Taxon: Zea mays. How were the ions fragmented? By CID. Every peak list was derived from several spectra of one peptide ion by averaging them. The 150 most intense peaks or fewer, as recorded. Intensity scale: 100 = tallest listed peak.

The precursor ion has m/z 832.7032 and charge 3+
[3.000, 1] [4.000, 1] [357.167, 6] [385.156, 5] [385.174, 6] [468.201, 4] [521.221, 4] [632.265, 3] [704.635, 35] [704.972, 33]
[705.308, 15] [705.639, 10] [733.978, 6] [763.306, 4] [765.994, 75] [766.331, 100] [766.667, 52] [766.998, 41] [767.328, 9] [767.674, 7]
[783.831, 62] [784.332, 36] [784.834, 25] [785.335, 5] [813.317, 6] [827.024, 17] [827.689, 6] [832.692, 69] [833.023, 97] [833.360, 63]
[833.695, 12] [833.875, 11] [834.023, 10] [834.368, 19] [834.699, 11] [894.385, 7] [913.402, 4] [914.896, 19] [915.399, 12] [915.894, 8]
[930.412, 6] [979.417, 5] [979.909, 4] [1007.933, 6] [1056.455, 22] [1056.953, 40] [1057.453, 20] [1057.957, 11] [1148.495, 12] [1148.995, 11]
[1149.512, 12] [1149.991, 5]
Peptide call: EAPSPGEYVPPEHPDPNTDYER
Posterior probability: 90%
Monoisotopic mass: 2495.0877 Da; Bond coverage: 7 of 21
Peaks accounted for:
766.331	y20^3+ isotope
833.023	prec^3+ isotope
765.994	y20^3+
832.692	prec^3+
833.360	prec^3+ 2nd isotope
783.831	y13^2+
766.667	y20^3+ 2nd isotope
766.998	y20^3+ 3rd isotope
1056.953	y18^2+ isotope
784.332	y13^2+ isotope
784.834	y13^2+ 2nd isotope
1056.455	y18^2+
1057.453	y18^2+ 2nd isotope
914.896	y15^2+
827.024	prec-NH3^3+
1149.512	y20^2+ 2nd isotope
833.695	prec^3+ 3rd isotope
1148.495	y20^2+
915.399	y15^2+ isotope
1148.995	y20^2+ isotope
1057.957	y18^2+ 3rd isotope
915.894	y15^2+ 2nd isotope
894.385	y7
1007.933	y17^2+
813.317	b8-H2O
930.412	b9
385.174	b4
357.167	a4
785.335	y13^2+ 3rd isotope
979.417	y16^2+
979.909	y16^2+ isotope
468.201	internal PSPGE
521.221	b6-H2O